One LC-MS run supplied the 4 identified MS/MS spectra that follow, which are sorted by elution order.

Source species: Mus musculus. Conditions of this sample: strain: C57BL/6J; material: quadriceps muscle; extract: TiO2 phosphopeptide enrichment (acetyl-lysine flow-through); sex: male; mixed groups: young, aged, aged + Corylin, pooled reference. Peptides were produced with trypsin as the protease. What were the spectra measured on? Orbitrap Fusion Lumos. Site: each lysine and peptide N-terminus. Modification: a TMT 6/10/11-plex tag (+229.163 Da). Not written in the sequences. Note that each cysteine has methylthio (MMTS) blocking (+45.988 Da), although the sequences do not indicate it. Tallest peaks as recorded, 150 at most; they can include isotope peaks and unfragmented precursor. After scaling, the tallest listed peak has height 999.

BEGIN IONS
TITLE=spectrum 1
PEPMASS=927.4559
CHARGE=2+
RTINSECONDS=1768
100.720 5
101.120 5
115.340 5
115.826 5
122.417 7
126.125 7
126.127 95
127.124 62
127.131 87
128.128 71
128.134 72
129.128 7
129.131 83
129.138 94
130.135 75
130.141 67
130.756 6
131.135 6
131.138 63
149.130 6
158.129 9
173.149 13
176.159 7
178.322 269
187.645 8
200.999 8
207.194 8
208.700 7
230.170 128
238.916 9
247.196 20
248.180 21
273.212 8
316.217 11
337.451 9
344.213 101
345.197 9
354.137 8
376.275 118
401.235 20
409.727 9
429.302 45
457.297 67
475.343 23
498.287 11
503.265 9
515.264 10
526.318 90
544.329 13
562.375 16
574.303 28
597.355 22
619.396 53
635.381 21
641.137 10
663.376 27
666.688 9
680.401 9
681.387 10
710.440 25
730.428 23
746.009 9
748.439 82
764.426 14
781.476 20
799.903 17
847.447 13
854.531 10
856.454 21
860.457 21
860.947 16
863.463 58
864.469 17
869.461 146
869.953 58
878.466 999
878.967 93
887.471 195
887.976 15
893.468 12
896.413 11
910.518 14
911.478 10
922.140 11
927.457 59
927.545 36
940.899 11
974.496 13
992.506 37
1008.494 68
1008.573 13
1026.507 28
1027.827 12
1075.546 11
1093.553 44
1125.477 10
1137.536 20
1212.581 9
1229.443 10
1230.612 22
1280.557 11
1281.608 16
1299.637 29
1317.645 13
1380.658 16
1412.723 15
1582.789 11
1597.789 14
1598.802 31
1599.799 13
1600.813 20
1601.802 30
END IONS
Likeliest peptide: NLSHT(ph)Q(deam)DEGSVK - 0.90
Modifications: phosphorylation on T5 and deamidation on Q6
Chemical formula: C69[13C]8H127N18[15N]2O30P
Calculated mass: 1852.8974 Da
Precursor mass error: -0.1 ppm
Backbone bonds with an ion: 11 of 11
Labelled peaks:
878.47  p-H3PO4²⁺
230.17  tag ion
376.28  y1
344.21  b1
126.13  tag reporter
129.14  tag reporter
878.97  p-H3PO4²⁺ isotope
526.32  b3-H2O
127.13  tag reporter
129.13  tag reporter
748.44  y5
130.14  tag reporter
128.13  tag reporter
128.13  tag reporter
1008.49  b7-H3PO4
130.14  tag reporter
457.30  b2
131.14  tag reporter
127.12  tag reporter
927.46  p²⁺
863.46  y6
619.40  y4
429.30  a2
992.51  y7
1299.64  y10-H3PO4
663.38  b4-H2O
475.34  y2
730.43  y5-H2O
1137.54  b8-H3PO4
864.47  y6 isotope
562.38  y3
1380.66  b11-H3PO4
1412.72  y11-H3PO4
764.43  b5-H3PO4
544.33  b3
974.50  y7-H2O
893.47  b6-H3PO4
1075.55  y8-H3PO4
316.22  a1
681.39  b4
126.13  tag reporter
129.13  tag reporter
131.14  tag reporter

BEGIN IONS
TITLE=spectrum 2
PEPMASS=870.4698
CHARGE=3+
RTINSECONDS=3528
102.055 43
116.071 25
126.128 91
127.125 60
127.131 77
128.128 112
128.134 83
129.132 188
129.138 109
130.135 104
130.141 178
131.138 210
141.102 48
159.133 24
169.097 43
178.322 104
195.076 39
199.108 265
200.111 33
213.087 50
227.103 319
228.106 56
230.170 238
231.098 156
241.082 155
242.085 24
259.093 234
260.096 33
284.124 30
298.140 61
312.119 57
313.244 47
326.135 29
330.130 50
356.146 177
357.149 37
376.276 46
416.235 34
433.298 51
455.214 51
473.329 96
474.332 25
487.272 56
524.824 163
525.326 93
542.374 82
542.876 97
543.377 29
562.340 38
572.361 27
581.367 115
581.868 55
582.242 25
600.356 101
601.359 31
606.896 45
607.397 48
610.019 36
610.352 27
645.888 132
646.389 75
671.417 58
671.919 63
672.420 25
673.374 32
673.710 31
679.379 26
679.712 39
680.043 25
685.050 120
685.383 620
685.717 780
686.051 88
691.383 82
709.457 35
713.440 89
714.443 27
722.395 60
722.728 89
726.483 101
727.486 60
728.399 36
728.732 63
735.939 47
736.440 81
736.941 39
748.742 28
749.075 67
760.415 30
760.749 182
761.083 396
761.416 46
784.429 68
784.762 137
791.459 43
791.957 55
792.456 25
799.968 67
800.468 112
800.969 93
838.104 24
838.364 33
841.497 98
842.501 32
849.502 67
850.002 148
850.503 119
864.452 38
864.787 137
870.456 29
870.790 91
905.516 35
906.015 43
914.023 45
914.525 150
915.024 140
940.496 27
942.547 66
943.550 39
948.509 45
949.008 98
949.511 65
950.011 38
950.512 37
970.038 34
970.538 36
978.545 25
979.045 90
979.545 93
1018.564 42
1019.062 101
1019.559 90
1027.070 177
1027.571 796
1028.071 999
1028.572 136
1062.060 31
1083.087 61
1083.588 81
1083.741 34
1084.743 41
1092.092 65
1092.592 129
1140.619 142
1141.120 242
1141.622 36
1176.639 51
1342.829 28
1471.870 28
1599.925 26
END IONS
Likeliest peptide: GEALLQTPECEIKEEGK with an M+2 precursor - 0.90
Modifications: only the fixed ones
Chemical formula: C104[13C]12H194N23[15N]3O36S2
Calculated mass: 2606.3904 Da
Backbone bonds with an ion: 13 of 16
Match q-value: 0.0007
Labelled peaks:
230.17  tag ion
131.14  tag reporter
129.13  tag reporter
130.14  tag reporter
524.82  y5²⁺
645.89  y7²⁺
581.37  y6²⁺
128.13  tag reporter
129.14  tag reporter
130.14  tag reporter
600.36  b4
841.50  b6
525.33  y5²⁺ isotope
126.13  tag reporter
713.44  b5
128.13  tag reporter
691.38  y4
127.13  tag reporter
646.39  y7²⁺ isotope
942.55  b7
127.13  tag reporter
487.27  b3
581.87  y6²⁺ isotope
433.30  y2
376.28  y1
102.06  imm E
943.55  b7 isotope
562.34  y3
416.24  b2
842.50  b6 isotope
673.37  y4-H2O
601.36  b4 isotope
714.44  b5 isotope
572.36  y6-H2O²⁺

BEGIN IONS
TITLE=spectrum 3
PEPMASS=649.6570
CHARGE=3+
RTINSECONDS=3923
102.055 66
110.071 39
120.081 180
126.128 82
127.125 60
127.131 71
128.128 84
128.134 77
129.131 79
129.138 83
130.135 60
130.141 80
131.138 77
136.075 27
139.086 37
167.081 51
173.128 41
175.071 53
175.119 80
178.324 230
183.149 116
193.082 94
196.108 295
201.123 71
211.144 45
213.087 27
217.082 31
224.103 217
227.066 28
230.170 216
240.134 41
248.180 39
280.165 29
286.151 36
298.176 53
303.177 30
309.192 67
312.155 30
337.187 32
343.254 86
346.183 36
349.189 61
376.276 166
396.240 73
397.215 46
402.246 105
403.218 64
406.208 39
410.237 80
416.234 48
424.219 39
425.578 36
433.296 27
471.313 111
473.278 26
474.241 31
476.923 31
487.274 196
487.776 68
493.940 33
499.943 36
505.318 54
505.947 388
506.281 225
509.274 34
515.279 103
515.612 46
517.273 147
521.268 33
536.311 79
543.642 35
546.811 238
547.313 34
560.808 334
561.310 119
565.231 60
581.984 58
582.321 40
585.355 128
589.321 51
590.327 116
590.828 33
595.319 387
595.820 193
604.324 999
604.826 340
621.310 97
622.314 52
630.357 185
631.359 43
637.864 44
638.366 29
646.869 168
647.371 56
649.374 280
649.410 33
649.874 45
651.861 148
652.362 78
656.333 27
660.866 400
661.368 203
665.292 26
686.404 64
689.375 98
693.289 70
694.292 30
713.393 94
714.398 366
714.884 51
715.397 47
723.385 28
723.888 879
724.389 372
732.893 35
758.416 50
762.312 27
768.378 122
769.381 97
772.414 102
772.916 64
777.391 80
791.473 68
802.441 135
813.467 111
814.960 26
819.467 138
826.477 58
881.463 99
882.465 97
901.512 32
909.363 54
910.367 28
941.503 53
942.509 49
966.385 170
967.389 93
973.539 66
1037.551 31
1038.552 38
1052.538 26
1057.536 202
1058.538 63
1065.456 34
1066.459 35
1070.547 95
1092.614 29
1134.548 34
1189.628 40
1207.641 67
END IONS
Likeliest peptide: RTFGGAPGFSLGS(ph)PLSS - 0.99
Modifications: phosphorylation on S13
Chemical formula: C81[13C]4H133N21[15N]O28P
Calculated mass: 1945.9502 Da
Precursor mass error: -0.5 ppm
Backbone bonds with an ion: 8 of 16
Termini: one end was not made by the enzyme
Labelled peaks:
604.32  b10²⁺
723.89  b13-H3PO4²⁺
660.87  b11²⁺
595.32  b10-H2O²⁺
724.39  b13-H3PO4²⁺ isotope
604.83  b10²⁺ isotope
560.81  b9²⁺
230.17  tag ion
661.37  b11²⁺ isotope
487.27  b8²⁺
595.82  b10-H2O²⁺ isotope
120.08  imm F
651.86  b11-H2O²⁺
819.47  b6
802.44  b6-NH3
561.31  b9²⁺ isotope
772.41  b14-H3PO4²⁺
689.38  b12²⁺
193.08  y2
128.13  tag reporter
129.14  tag reporter
126.13  tag reporter
130.14  tag reporter
410.24  b6²⁺
129.13  tag reporter
652.36  b11-H2O²⁺ isotope
128.13  tag reporter
131.14  tag reporter
127.13  tag reporter
791.47  a6
487.78  b8²⁺ isotope
1207.64  b10
973.54  b8
772.92  b14-H3PO4²⁺ isotope
403.22  y4
130.14  tag reporter
127.13  tag reporter
298.18  int PLS
175.07  y2-H2O
1189.63  b10-H2O
280.17  int PLS-H2O

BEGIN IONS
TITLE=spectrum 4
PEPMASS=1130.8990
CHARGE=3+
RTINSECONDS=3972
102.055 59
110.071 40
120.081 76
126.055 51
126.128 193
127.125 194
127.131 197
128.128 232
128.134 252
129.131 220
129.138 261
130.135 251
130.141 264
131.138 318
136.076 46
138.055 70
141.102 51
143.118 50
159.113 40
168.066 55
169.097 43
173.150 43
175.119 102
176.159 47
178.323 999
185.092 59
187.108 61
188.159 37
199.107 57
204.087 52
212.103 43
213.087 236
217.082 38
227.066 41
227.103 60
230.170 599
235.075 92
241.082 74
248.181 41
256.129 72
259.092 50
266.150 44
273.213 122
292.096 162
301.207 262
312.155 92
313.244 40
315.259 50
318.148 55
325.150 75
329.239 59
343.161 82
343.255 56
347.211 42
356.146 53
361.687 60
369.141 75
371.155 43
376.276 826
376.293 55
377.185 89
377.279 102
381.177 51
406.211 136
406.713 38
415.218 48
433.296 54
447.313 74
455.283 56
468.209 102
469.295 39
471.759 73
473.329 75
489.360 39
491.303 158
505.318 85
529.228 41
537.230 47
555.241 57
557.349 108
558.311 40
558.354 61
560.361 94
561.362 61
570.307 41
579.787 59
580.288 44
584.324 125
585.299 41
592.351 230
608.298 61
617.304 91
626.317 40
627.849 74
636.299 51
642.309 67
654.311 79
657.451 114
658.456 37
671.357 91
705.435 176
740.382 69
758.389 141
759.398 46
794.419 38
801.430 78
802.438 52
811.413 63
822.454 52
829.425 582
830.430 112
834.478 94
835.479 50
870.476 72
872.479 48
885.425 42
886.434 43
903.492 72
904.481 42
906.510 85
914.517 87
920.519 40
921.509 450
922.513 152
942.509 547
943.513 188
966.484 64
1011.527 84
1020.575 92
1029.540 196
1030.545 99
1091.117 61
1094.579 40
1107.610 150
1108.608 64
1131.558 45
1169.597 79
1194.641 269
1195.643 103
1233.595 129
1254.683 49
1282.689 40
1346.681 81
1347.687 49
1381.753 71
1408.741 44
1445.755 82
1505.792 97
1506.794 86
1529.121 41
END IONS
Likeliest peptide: APGESSAISM(ox)GIVS(ph)VSSPDVSSVSELTN(deam)K - 0.90
Modifications: oxidation on M10, phosphorylation on S14 and deamidation on N28
Chemical formula: C134[13C]8H239N32[15N]2O56PS
Calculated mass: 3389.6567 Da
Precursor mass error: +5.5 ppm
Backbone bonds with an ion: 22 of 28
Labelled peaks:
376.28  y1
230.17  tag ion
829.43  b7
942.51  b8
921.51  y6
131.14  tag reporter
1194.64  y9
130.14  tag reporter
301.21  b1
129.14  tag reporter
128.13  tag reporter
130.14  tag reporter
213.09  int PD
128.13  tag reporter
592.35  y3
129.13  tag reporter
127.13  tag reporter
1029.54  b9
127.13  tag reporter
126.13  tag reporter
943.51  b8 isotope
705.44  y4
292.10  int SM(ox)G
491.30  y2
922.51  y6 isotope
1107.61  y8
758.39  b6
1233.60  b11
584.32  b4
273.21  a1
830.43  b7 isotope
1195.64  y9 isotope
377.28  y1 isotope
1030.55  b9 isotope
1505.79  y12
834.48  y5
1020.58  y7
235.08  int SM(ox)
312.16  int PDV
671.36  b5
914.52  a8
1506.79  y12 isotope
1011.53  b9-H2O
1445.76  b13
1346.68  b12
1169.60  b11-CH4SO
801.43  a7
903.49  y6-H2O
1381.75  b13-CH4SO
740.38  b6-H2O
1108.61  y8 isotope
811.41  b7-H2O
187.11  int VS
185.09  int SP
102.06  imm E
455.28  b3
318.15  int M(ox)GI
802.44  a7 isotope
835.48  y5 isotope
1347.69  b12 isotope
759.40  b6 isotope
1408.74  y11
371.16  int PGES
169.10  int VS-H2O
904.48  y6-NH3
529.23  int PGESSA
1282.69  b12-CH4SO
159.11  int VS-CO
217.08  int ES